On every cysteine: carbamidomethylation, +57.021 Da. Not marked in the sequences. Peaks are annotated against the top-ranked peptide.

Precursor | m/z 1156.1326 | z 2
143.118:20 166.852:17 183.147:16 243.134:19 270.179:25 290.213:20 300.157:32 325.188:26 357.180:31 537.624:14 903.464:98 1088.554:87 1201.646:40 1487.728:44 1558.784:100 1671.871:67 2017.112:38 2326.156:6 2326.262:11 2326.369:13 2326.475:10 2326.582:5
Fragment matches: 903.464 (y8) | 1088.554 (y10 +GQ) | 1201.646 (y11 +I) | 1558.784 (y15) | 1671.871 (y16 +I) | 300.157 (b3 +IGE) | 143.118 (a2) | 270.179 (int VGI)
Likeliest peptide: IGEAVGIIAAQSIGQPGTQLTMR (prob. 0.90)
Calculated monoisotopic mass: 2310.2366 Da | Explained intensity: 63% | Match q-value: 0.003 | Observed mass: 2310.251 Da | Order not shown by the fragments: I1-E3, A4-I7, A9-S12, G14-Q15, P16-R23

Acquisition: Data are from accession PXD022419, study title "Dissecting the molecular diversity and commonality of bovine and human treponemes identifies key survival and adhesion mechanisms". Protease used: trypsin. Instrument for these spectra: Q Exactive.